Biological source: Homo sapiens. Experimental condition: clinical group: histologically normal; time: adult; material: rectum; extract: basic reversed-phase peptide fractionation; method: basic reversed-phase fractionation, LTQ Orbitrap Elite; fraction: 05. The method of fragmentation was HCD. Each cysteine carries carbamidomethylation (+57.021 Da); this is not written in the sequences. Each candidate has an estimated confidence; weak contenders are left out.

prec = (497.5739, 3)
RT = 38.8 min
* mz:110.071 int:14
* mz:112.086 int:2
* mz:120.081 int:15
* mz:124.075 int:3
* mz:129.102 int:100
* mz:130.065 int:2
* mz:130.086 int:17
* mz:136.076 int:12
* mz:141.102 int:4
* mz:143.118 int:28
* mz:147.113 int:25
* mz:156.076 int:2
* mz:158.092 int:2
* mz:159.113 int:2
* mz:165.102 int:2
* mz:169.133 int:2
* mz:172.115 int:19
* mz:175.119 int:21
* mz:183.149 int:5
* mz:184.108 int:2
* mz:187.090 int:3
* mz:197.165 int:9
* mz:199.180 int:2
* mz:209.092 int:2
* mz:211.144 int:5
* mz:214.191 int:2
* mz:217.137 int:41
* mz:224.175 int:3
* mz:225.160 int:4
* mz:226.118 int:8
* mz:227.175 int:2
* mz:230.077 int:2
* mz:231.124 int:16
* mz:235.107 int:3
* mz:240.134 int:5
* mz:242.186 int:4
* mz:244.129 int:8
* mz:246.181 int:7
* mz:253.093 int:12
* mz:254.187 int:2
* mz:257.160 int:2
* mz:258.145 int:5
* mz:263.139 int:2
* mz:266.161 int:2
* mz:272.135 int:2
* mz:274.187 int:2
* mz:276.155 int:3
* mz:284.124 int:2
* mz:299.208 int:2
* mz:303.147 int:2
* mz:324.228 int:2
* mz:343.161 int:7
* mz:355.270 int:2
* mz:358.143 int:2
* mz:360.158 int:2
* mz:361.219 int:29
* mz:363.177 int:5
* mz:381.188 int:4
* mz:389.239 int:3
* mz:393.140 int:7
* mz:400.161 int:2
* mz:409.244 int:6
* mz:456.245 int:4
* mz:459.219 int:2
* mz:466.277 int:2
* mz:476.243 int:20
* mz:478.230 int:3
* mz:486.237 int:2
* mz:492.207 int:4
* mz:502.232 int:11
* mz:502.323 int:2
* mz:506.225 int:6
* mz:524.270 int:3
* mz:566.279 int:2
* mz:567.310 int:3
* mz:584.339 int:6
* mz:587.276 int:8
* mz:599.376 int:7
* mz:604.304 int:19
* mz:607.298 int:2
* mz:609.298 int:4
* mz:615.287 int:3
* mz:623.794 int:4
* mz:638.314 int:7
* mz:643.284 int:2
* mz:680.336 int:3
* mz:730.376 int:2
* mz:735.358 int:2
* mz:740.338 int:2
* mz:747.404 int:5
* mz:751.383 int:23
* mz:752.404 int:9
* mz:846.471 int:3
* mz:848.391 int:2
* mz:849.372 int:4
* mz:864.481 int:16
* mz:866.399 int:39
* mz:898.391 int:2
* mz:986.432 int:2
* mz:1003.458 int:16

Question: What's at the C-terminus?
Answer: Arginine, written R.

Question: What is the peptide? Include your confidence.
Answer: MLDKHDFQDSVR (confidence 0.99)

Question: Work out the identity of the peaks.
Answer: y1 (175.12), y2 (274.19), y3 (361.22), y4 (476.24), y5 (604.30), y7 (866.40), y8 (1003.46), y8++ (502.23), y9++ (566.28), y10++ (623.79), y11++ (680.34), b3 (360.16), b6 (740.34), y1-NH3 (158.09), y2-NH3 (257.16), y4-NH3 (459.22), y5-NH3 (587.28), y7-H2O (848.39), y7-NH3 (849.37), y8-NH3 (986.43), b5-H2O (607.30), a2 (217.14), int(DKH) (381.19), int(HDF) (400.16), immonium H (110.07), immonium R-NH3 (112.09), immonium F (120.08)